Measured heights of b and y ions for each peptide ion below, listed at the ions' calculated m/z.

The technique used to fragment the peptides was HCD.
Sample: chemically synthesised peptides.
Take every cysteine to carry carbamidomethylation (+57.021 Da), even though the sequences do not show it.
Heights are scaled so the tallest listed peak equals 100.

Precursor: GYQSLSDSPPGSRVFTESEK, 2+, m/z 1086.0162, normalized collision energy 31
147.113 12 y1
221.092 17 b2
276.155 8 y2
349.151 32 b3
363.187 39 y3
436.183 30 b4
492.230 15 y4
549.267 15 b5
593.278 18 y5
636.299 10 b6
667.341 14 y12++
710.857 40 y13++
740.346 11 y6
751.326 11 b7
768.370 3 y14++
811.886 18 y15++
838.358 12 b8
839.415 7 y7
868.429 17 y16++
911.945 33 y17++
975.974 24 y18++
995.516 3 y8
1012.963 4 b19++
1057.505 3 y19++
1139.569 8 y10
1236.622 26 y11
1332.618 3 b13
1333.675 100 y12
1420.707 72 y13
1431.686 7 b14
1535.734 16 y14
1578.755 4 b15
1622.766 24 y15
1735.850 3 y16
1822.882 3 y17

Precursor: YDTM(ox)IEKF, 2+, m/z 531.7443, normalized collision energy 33
166.086 100 y1
279.098 71 b2
294.181 92 y2
380.145 21 b3
392.699 17 y6++
423.224 38 y3
527.181 25 b4
536.308 42 y4
640.265 8 b5
683.343 25 y5
784.391 79 y6
899.418 83 y7

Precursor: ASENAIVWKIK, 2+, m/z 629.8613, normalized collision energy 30
147.113 40 y1
159.076 30 b2
260.197 31 y2
288.119 7 b3
388.292 41 y3
402.162 22 b4
429.284 3 y7++
473.199 38 b5
486.305 15 y8++
550.827 33 y9++
574.371 70 y4
586.283 12 b6
594.343 54 y10++
673.440 100 y5
685.352 12 b7
786.524 82 y6
857.561 53 y7
871.431 7 b8
971.604 55 y8
999.526 6 b9
1100.646 22 y9
1112.610 11 b10

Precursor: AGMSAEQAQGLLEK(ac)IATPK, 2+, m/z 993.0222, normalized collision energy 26
147.113 5 y1
244.166 84 y2
260.106 6 b3
345.213 54 y3
347.138 12 b4
416.250 32 y4
418.175 15 b5
529.334 27 y5
547.218 24 b6
675.277 27 b7
699.440 23 y6
746.314 37 b8
784.438 1 y14++
828.483 34 y7
863.473 2 y16++
874.372 24 b9
931.394 8 b10
941.567 44 y8
1044.478 15 b11
1054.651 21 y9
1111.672 100 y10
1157.562 8 b12
1239.731 72 y11
1286.604 6 b13
1310.768 75 y12
1438.826 37 y13
1456.710 7 b14
1567.869 22 y14
1569.794 7 b15
1638.906 6 y15
1640.831 5 b16
1741.879 2 b17

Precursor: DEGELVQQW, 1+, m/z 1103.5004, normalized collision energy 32
205.097 68 y1
245.077 31 b2
302.098 38 b3
333.156 21 y2
431.141 100 b4
461.214 18 y3
544.225 72 b5
643.293 34 b6
771.352 7 b7

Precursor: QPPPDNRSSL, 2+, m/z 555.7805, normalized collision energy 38
132.102 2 y1
219.134 3 y2
226.119 1 b2
394.698 11 y7++
443.225 28 y8++
462.267 2 y4
490.233 3 b9++
491.751 3 y9++
576.310 40 y5
691.337 14 y6
788.390 59 y7
885.442 100 y8

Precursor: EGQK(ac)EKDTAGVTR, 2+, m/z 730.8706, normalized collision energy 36
175.119 29 y1
276.167 17 y2
315.130 6 b3
375.235 5 y3
424.235 4 y8++
432.257 22 y4
485.235 13 b4
503.294 26 y5
573.809 43 y10++
604.341 89 y6
637.839 4 y11++
666.349 29 y12++
719.368 87 y7
847.463 85 y8
976.506 100 y9
1146.611 43 y10

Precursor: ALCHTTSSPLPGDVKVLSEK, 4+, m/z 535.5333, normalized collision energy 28
147.113 2 y1
185.128 4 b2
357.873 3 y10+++
363.187 2 y3
401.755 8 y7++
427.919 12 y12+++
429.692 2 b8++
456.929 2 y13+++
476.271 2 y4
478.219 3 b9++
487.779 3 y9++
536.306 100 y10++
575.340 5 y5
583.266 1 b5
592.848 7 y11++
641.374 18 y12++
652.335 10 y18+++
684.313 3 b6
684.890 4 y13++
690.030 2 y19+++
703.435 2 y6
728.406 3 y14++
771.345 3 b7
802.503 2 y7
829.454 1 y16++
858.377 7 b8
974.552 3 y9
1068.514 2 b10
1071.604 13 y10

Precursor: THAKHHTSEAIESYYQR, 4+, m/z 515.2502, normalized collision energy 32
175.119 12 y1
233.624 3 y3++
239.114 27 b2
303.178 19 y2
310.151 7 b3
315.156 5 y4++
356.686 1 b6++
358.672 2 y5++
367.513 3 b10+++
407.209 2 b7++
450.725 2 b8++
466.241 68 y3
477.232 1 b13+++
515.247 20 b9++
550.765 100 b10++
575.305 1 b5
607.307 36 b11++
629.304 26 y4
671.829 15 b12++
712.364 2 b6
715.345 8 b13++
716.336 53 y5
845.379 19 y6
1100.523 2 b10

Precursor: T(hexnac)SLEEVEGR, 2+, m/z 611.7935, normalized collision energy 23
175.119 5 y1
232.140 30 y2
361.183 29 y3
416.214 66 y7++
459.730 6 y8++
460.251 35 y4
589.294 79 y5
718.337 100 y6
831.421 87 y7
918.453 9 y8

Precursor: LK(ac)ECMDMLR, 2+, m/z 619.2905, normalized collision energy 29
175.119 7 y1
284.197 37 b2
288.203 4 y2
413.239 8 b3
419.243 8 y3
534.270 8 y4
562.748 27 y8++
665.311 8 y5
825.342 32 y6
954.384 100 y7
1124.490 8 y8

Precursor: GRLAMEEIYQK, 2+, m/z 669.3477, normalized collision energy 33
147.113 21 y1
214.130 3 b2
275.171 14 y2
394.192 7 b7++
398.251 3 b4
438.235 18 y3
450.734 3 b8++
529.292 6 b5
551.319 6 y4
658.334 19 b6
680.361 2 y5
787.377 100 b7
809.404 2 y6
900.461 73 b8
940.444 3 y7
1011.482 4 y8
1063.524 51 b9
1191.583 22 b10

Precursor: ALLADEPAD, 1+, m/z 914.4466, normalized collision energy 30
185.128 25 b2
205.082 12 y2
298.213 36 b3
302.135 100 y3
369.250 8 b4
431.177 8 y4
484.277 10 b5
613.319 9 b6

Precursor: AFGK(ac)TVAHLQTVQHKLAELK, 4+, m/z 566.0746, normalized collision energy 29
147.113 9 y1
219.113 16 b2
260.197 18 y2
276.134 1 b3
419.761 2 y7++
460.277 1 y4
539.314 5 y14+++
572.337 4 y15+++
573.361 5 y5
583.848 1 y10++
606.019 19 y16+++
647.878 3 y11++
662.721 11 y17+++
681.729 100 y18+++
701.456 4 y6
704.420 8 y12++
730.751 10 y19+++
772.949 9 y13++
808.468 9 y14++
838.515 4 y7
858.002 10 y15++
908.526 20 y16++
966.573 3 y8